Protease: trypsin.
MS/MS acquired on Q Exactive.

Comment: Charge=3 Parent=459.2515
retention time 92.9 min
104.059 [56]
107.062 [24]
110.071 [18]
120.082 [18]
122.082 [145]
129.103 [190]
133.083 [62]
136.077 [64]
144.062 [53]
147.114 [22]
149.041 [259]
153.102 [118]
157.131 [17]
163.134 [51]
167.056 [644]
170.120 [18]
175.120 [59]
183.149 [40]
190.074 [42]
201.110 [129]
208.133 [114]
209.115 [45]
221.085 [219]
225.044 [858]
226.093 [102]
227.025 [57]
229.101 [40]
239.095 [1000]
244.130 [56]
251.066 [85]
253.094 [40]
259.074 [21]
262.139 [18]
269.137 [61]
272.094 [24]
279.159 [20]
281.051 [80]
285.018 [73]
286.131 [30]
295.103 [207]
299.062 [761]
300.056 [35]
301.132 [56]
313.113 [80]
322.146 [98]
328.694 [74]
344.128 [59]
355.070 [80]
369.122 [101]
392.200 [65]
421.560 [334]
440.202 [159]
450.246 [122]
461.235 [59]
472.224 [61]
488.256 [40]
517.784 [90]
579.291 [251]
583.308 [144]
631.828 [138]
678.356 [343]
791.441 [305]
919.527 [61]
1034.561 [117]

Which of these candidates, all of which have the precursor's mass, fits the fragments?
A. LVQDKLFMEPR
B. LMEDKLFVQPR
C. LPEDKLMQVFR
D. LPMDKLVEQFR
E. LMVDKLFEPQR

D

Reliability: very strong
Annotation:
mz,ion
175.120,y1
450.246,y3
579.291,y4
678.356,y5
791.441,y6
919.527,y7
1034.561,y8
517.784,y8++
583.308,y9++
631.828,y10++
183.149,a2
120.082,imm(F)